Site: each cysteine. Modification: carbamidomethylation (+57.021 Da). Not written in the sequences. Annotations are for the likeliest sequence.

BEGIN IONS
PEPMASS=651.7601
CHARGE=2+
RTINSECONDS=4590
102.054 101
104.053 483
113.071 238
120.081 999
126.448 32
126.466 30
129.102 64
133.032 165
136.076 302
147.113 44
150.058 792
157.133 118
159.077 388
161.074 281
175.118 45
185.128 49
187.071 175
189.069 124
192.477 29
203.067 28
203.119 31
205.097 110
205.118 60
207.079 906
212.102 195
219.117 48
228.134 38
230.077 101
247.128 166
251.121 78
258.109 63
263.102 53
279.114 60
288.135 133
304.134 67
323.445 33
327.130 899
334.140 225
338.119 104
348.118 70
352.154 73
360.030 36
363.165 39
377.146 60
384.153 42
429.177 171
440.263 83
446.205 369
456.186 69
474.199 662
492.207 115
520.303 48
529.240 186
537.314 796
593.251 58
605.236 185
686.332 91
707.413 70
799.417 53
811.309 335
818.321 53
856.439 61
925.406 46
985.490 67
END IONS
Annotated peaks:
120.081	imm F
207.079	y2
327.130	int. PND
150.058	y1
474.199	b5-H2O
104.053	imm M
159.077	b2
811.309	y7
334.140	int. FGE
212.102	int. PN
605.236	int. PNDFM
187.071	int. GE
288.135	b3-H2O
189.069	y2-H2O
492.207	b5
205.097	int. FG
338.119	y3
102.054	imm E
230.077	int. ND
251.121	int. FM-CO
279.114	int. FM
377.146	int. NDF
263.102	int. DF
363.165	b4
Proposed peptide: GTFGEPNDFMGM, 99%
Calculated mass: 1301.5057 Da
Error: -0.0 ppm
Share of listed intensity explained: 63%
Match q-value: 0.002
Source protein: Alpha-1,4 glucan phosphorylase (SMACR_09126, A0A8S8ZGG3)
Position in protein: 801-812
Taxon: Sordaria macrospora
Neutral mass: 1301.506 Da

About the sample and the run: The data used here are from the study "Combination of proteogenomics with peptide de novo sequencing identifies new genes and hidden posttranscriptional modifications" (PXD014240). The sample comes from Sordaria macrospora. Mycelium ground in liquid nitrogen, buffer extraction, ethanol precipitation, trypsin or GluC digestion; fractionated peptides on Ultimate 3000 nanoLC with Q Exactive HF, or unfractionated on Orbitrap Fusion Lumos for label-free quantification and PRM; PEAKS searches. Conditions of this sample: strain: R19027 (wild type); genotype: wild type; genome: PRJNA391581; material: mycelium; time: 7 days; medium: BMM liquid medium; method: trypsin digestion, pH 8. Protease for the digest: trypsin.